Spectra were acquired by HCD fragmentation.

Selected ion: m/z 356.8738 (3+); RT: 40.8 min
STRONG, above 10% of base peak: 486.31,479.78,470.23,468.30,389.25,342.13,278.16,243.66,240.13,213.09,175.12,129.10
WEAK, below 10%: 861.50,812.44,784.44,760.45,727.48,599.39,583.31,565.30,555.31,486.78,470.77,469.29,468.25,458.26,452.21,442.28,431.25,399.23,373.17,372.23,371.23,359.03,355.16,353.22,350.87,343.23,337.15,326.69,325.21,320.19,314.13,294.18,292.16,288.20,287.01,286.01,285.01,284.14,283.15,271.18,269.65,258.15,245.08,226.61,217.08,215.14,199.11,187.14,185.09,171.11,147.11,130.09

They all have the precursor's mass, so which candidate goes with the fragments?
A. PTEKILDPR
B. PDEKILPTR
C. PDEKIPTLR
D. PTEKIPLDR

Answer: C

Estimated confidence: 0.99
Labelled peaks: 171.11 = int. PT-CO | 175.12 = y1 | 185.09 = a2 | 187.14 = int. TL-CO | 199.11 = int. PT | 213.09 = b2 | 215.14 = int. TL | 217.08 = int. DE-CO | 226.61 = b4-H2O++ | 240.13 = int. EK-H2O | 243.66 = y4++ | 245.08 = int. DE | 258.15 = int. EK | 271.18 = y2-NH3 | 283.15 = b5-H2O++ | 288.20 = y2 | 292.16 = b5++ | 314.13 = a3 | 342.13 = b3 | 350.87 = parent-H2O+++ | 355.16 = int. DEK-H2O | 372.23 = y3-NH3 | 373.17 = int. DEK | 389.25 = y3 | 452.21 = b4-H2O | 468.30 = y4-H2O | 470.23 = b4 | 486.31 = y4 | 555.31 = a5 | 565.30 = b5-H2O | 583.31 = b5 | 599.39 = y5 | 727.48 = y6